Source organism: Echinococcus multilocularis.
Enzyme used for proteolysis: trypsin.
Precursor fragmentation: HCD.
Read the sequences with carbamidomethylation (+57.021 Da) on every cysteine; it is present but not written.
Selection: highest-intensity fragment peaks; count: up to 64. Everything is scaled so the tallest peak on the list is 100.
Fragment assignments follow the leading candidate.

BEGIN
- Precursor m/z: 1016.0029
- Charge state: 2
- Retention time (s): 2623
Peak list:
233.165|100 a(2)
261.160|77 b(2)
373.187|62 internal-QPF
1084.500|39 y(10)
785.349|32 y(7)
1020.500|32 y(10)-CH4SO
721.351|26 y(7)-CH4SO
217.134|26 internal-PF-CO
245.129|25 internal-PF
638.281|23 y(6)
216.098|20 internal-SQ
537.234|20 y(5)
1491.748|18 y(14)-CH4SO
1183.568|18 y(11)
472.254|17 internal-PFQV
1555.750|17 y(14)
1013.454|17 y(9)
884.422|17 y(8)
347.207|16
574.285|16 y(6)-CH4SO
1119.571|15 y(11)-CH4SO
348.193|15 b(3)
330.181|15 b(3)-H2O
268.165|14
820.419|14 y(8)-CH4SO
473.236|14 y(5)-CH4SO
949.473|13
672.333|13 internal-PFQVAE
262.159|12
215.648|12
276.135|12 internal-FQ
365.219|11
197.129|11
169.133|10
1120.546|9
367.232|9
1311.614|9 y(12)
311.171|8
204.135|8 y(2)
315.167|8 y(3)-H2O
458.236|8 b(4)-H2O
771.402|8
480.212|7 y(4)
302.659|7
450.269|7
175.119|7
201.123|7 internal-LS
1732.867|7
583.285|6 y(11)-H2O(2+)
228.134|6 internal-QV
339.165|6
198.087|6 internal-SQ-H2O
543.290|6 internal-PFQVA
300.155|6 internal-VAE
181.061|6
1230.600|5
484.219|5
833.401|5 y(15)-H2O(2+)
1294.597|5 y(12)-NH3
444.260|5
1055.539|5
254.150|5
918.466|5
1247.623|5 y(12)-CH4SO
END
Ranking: {"FLSQPFQVAEVFTGM(+15.99)EGK": 0.99}
Mods: oxidation on M15 | Theoretical neutral mass: 2029.9819 Da | Bonds covered: 13 of 17 | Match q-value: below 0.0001 | Observed mass: 2029.991 Da